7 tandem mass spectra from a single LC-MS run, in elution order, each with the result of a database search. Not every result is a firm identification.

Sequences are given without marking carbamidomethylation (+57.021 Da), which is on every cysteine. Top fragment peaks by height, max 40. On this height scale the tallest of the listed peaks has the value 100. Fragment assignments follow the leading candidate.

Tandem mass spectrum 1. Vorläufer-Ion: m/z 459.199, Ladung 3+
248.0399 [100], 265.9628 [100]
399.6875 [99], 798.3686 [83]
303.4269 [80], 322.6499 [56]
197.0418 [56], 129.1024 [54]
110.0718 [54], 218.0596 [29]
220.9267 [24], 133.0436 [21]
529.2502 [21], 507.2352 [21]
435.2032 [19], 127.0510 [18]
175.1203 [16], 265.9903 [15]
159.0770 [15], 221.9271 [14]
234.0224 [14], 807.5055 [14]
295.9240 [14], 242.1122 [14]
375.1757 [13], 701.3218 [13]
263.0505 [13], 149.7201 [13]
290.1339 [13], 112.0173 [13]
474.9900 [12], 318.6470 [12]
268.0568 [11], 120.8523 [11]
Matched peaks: 110.0718 [H immonium]; 133.0436 [a1]; 159.0770 [internal GT]; 175.1203 [y1]; 218.0596 [b2]; 290.1339 [internal TTS]; 322.6499 [y5++]; 399.6875 [y7++]; 435.2032 [y8++]; 507.2352 [y4]; 529.2502 [y10++]; 701.3218 [y6]; 798.3686 [y7]
Leading candidate: CGTTSAPGHATCR (prob. 75%)
Neutral mass: 1374.575 Da

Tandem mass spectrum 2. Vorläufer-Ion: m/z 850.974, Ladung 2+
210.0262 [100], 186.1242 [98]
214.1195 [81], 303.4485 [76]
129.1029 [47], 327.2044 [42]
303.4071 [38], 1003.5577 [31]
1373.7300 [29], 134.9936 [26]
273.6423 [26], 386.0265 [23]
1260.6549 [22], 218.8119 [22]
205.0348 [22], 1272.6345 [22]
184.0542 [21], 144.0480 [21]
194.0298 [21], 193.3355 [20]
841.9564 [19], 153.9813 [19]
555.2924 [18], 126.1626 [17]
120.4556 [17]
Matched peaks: 129.1029 [y1-H2O]; 186.1242 [a2]; 214.1195 [b2]; 327.2044 [b3]; 841.9564 [prec-NH3++]; 1003.5577 [y9]; 1260.6549 [y11]; 1373.7300 [y12]
Leading candidate: NVIIEQSWGSPKITK via the M+1 peak (prob. 90%)
PTMs: none | Calculated mass: 1698.9305 Da | Share of listed intensity explained: 42% | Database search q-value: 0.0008 | Neutral mass: 1699.933 Da (M+1 peak)

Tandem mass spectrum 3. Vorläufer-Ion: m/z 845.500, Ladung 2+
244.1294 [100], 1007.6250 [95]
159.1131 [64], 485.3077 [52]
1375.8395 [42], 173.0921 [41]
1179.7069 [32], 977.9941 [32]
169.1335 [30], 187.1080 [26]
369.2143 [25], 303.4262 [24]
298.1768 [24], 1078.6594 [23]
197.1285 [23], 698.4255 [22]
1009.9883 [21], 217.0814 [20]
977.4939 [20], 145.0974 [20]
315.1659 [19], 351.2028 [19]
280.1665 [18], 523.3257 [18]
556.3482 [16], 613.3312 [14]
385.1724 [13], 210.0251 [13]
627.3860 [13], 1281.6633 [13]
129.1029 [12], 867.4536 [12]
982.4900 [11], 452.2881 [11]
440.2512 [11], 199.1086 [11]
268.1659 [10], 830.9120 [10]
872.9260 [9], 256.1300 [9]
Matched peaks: 129.1029 [y1-H2O]; 145.0974 [a2]; 169.1335 [internal PV-CO]; 173.0921 [b2]; 197.1285 [internal PV]; 244.1294 [b3]; 268.1659 [internal APV]; 280.1665 [internal PVT-H2O]; 298.1768 [internal PVT]; 315.1659 [b4]; 369.2143 [internal APVT]; 452.2881 [internal PLVAA]; 485.3077 [y5]; 523.3257 [internal PLVAAA]; 556.3482 [y6]; 627.3860 [y7]; 698.4255 [y8]; 1007.6250 [y11]; 1078.6594 [y12]; 1179.7069 [y13]; 1375.8395 [y15]
Leading candidate: TAAAPVTAPLVAAAPVAAK (prob. 99%)
PTMs: none | Calculated mass: 1688.9825 Da | Share of listed intensity explained: 65% | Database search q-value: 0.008 | Neutral mass: 1688.985 Da

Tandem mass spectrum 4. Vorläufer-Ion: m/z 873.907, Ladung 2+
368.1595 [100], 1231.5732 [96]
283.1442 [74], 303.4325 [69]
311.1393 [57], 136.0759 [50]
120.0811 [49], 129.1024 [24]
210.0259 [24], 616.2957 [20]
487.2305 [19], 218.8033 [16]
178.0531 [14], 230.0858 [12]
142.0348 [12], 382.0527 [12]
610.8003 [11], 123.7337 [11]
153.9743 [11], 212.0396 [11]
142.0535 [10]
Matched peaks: 120.0811 [F immonium]; 129.1024 [y1-H2O]; 136.0759 [Y immonium]; 283.1442 [a2]; 311.1393 [b2]; 368.1595 [b3]; 616.2957 [y11++]; 1231.5732 [y11]
Leading candidate: YFGFPSNDNDEVITK via the M+1 peak (prob. 60%)
Neutral mass: 1745.799 Da (M+1 peak)

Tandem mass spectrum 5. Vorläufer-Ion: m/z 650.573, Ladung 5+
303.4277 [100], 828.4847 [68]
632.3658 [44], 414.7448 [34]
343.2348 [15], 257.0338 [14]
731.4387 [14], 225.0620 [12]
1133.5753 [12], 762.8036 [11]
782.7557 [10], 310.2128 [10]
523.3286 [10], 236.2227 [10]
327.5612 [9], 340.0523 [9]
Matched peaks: 310.2128 [internal PLV]; 343.2348 [y3]; 414.7448 [y8++]; 523.3286 [internal PLVAAA]; 632.3658 [y6]; 731.4387 [y7]; 828.4847 [y8]
Leading candidate: ATTAAAPVTAPLVAAAPVAAKATVSAFPVTSTPVK via the M+1 peak (prob. 60%)
Neutral mass: 3247.829 Da (M+1 peak)

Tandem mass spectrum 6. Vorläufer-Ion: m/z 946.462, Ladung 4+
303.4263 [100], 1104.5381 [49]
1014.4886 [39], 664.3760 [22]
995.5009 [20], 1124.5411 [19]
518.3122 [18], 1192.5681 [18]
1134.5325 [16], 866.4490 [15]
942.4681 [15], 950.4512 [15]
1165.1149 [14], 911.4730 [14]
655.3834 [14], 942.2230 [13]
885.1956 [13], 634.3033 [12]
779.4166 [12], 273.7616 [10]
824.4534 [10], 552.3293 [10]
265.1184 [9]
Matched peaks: 518.3122 [y5]; 634.3033 [b12-H2O++]; 779.4166 [y7]; 866.4490 [y8]; 950.4512 [y17++]; 995.5009 [y9]; 1014.4886 [y18++]; 1104.5381 [y30+++]; 1124.5411 [y10]; 1134.5325 [y20-NH3++]; 1192.5681 [y21++]
Leading candidate: NMPKPEGTTLSELVEQKIAEADEFEESNFGTGRK via the M+1 peak (prob. 70%) or N[Deamidated]MPKPEGTTLSELVEQKIAEADEFEESNFGTGRK (prob. 20%)
The 1 Da shift has two readings: isotope or deamidation.
Source protein: Ribosomal RNA processing protein 1 homolog (Dvir\GJ18264, B4M977) | Position in protein: 372-405 | Protein's organism: Drosophila virilis | Neutral mass: 3781.819 Da (M+1 peak)

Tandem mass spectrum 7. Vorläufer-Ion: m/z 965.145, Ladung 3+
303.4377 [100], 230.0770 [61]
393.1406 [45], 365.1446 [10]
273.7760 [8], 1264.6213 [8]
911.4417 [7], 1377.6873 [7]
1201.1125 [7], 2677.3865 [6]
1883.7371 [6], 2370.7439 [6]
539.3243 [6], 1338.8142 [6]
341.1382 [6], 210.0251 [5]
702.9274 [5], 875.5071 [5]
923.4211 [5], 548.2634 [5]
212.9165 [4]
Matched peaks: 230.0770 [b2]; 365.1446 [a3]; 393.1406 [b3]; 1201.1125 [y22++]; 1377.6873 [y12]
Leading candidate: DNYVPAVSALEQDIIDVDADTKEMLK via the M+1 peak (prob. 60%)
Neutral mass: 2892.413 Da (M+1 peak)

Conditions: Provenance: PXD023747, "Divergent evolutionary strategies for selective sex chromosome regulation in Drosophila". Organism of origin: Drosophila virilis. The study asks how the dosage compensation complex selects X-chromosome binding sites in Drosophila virilis compared with D. melanogaster. FLAG-tagged virilis MSL2 was affinity-purified and its interacting proteins identified by label-free mass spectrometry against FLAG-only control pull-downs, with 4 biological replicates each. FLAG pull-down; on-bead trypsin digestion, reduction, alkylation, desalting; Ultimate 3000 nanoLC, 15 cm ReproSil C18-AQ column, 50-min acetonitrile gradient; Q Exactive HF, data-dependent top-10 acquisition, label-free. Conditions of this sample: treatment: FLAG pull-down of MSL2vir-FLAG; extract: anti-FLAG affinity purification, on-bead tryptic digest. Digested with trypsin. Instrument: Q Exactive HF, HCD.